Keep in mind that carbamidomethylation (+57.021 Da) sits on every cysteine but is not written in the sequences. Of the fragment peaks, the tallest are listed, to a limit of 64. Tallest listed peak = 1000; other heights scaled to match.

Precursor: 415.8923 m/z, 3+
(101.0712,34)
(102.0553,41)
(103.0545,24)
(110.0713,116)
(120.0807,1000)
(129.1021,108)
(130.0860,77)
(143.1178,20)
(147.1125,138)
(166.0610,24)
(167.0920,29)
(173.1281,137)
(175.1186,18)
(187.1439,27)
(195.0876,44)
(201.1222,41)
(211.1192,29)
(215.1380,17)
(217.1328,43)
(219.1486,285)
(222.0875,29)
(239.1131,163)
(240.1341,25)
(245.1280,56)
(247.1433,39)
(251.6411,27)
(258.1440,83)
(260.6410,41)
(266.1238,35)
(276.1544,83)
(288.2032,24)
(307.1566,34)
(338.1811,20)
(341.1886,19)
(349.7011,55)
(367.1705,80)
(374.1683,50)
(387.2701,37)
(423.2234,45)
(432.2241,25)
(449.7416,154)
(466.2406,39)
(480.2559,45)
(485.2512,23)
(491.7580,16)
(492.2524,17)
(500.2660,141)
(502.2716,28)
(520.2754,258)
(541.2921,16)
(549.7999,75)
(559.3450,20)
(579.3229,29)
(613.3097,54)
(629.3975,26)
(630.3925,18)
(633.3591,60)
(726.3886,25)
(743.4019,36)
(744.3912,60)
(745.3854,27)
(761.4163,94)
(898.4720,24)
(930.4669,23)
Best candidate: FVTHQLPFEK
How sure: confident
Theoretical neutral mass: 1244.6554 Da
Error: -0.2 ppm
Matched intensity: 85%
Protein match: S-(hydroxymethyl)glutathione dehydrogenase (NEZAVI_LOCUS15397, A0A9P0HT88)
Organism: Nezara viridula
Peak identities: 101.0712 -> immonium Q | 102.0553 -> immonium E | 110.0713 -> immonium H | 120.0807 -> immonium F | 129.1021 -> y_1-H2O+ | 130.0860 -> y_1-NH3+ | 147.1125 -> y_1+ | 173.1281 -> VT-CO internal | 201.1222 -> VT internal | 211.1192 -> TH-CO internal | 217.1328 -> PF-CO internal | 219.1486 -> a_2+ | 239.1131 -> TH internal | 245.1280 -> PF internal | 247.1433 -> b_2+ | 258.1440 -> y_2-H2O+ | 260.6410 -> y_4++ | 266.1238 -> HQ internal | 276.1544 -> y_2+ | 307.1566 -> b_5++ | 338.1811 -> VTH internal | 367.1705 -> THQ internal | 374.1683 -> PFE internal | 423.2234 -> y_3+ | 449.7416 -> y_7++ | 466.2406 -> VTHQ internal | 480.2559 -> THQL internal | 485.2512 -> b_4+ | 500.2660 -> y_8++ | 520.2754 -> y_4+ | 549.7999 -> y_9++ | 613.3097 -> b_5+ | 633.3591 -> y_5+ | 726.3886 -> b_6+ | 743.4019 -> y_6-H2O+ | 744.3912 -> y_6-NH3+ | 761.4163 -> y_6+ | 898.4720 -> y_7+

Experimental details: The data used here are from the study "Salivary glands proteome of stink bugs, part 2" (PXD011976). Origin (species): Nezara viridula. Conditions of this sample: material: salivary glands; sex and stage: mature female; extract: soluble protein extract, trypsin digest. Protease used: trypsin. The instrument in this experiment was Q Exactive Plus.